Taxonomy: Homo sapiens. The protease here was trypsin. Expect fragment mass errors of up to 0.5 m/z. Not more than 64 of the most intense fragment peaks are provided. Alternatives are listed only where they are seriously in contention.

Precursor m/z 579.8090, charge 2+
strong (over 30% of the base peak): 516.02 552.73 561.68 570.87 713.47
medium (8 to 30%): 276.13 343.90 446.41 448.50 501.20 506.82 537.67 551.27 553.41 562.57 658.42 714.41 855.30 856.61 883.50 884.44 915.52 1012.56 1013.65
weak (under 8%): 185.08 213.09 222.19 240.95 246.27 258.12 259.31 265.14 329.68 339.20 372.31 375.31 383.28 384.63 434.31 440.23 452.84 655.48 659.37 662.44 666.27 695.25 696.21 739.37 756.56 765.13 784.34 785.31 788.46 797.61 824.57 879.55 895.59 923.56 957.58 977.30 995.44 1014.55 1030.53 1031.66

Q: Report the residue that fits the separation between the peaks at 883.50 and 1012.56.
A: The interval measures 129.06 and matches glutamate (E), residue mass 129.04.

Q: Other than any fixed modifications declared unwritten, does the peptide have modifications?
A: No, none to report.

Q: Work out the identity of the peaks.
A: 276.13: y_2 +EK | 375.31: y_3 +V | 446.41: y_4 +A | 561.68: y_5 +D | 658.42: y_6 +P | 329.68: y_6^2 | 915.52: y_8 +KE | 372.31: b_3 +SRK | 501.20: b_4 +E | 713.47: b_6 +PD | 784.34: b_7 +A | 883.50: b_8 +V | 1012.56: b_9 +E | 506.82: b_9^2 | 258.12: y_2-H2O | 695.25: b_6-H2O | 995.44: b_9-NH3 | 570.87: precursor-H2O^2 | 659.37: y_6 iso1 | 884.44: b_8 iso1 | 1013.65: b_9 iso1

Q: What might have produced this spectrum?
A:
* SRKEPDAVEK: 99%

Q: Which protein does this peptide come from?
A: Supervillin (SVIL, O95425), residues 139 to 148.

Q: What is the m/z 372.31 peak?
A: m/z 372.31 represents b_3, namely the first 3 residues (SRK), charge 1+.

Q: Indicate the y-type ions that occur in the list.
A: y2, y3, y4, y5, y6 and y8.

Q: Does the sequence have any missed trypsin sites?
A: The enzyme failed to cut after R2 and K3, giving a count of 2.